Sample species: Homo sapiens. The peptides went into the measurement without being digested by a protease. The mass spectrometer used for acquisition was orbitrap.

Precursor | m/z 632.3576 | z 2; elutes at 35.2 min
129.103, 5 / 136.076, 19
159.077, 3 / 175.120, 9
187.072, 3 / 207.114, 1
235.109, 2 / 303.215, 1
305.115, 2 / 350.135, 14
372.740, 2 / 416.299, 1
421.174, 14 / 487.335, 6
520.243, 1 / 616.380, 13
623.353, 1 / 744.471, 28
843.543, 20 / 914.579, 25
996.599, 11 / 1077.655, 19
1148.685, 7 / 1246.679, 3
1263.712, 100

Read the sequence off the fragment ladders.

Precursor m/z 632.3576, charge 2+, neutral mass 1262.701 Da.

y ions: C-terminus first, starting mass water plus a proton (19.018):
y1 175.120: +156.102 = R
y2 303.215: +128.095 = K
y3 416.299: +113.084 = L/I
y4 487.335: +71.036 = A
y5 616.380: +129.045 = E
y6 744.471: +128.091 = K
y7 843.543: +99.072 = V
y8 914.579: +71.036 = A
y9 1077.655: +163.076 = Y
y10 1148.685: +71.030 = A
From the final y ion to the full peptide (MH+): 115.02 = D

b series, reading in from the N-terminus, initial value a proton (1.007):
b? 187.072: +186.065 = possibly W, or A + D, or E + G (order not shown)
b? 350.135: +163.063 = Y
b? 421.174: +71.039 = A
b? 520.243: +99.069 = V

DAYAVKEAIKR, calculated mass 1262.698 Da, is the peptide that was matched. The masses do not tell L from I, so that choice is not read from the ladders.

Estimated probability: 99%
Peak annotations: 136.076 = imm Y, 159.077 = a2, 175.120 = y1, 187.072 = b2, 207.114 = internal-AY-CO, 235.109 = internal-AY, 303.215 = y2, 350.135 = b3, 372.740 = y6²⁺, 416.299 = y3, 421.174 = b4, 487.335 = y4, 520.243 = b5, 616.380 = y5, 623.353 = p-H2O²⁺, 744.471 = y6, 843.543 = y7, 914.579 = y8, 1077.655 = y9, 1148.685 = y10, 1263.712 = p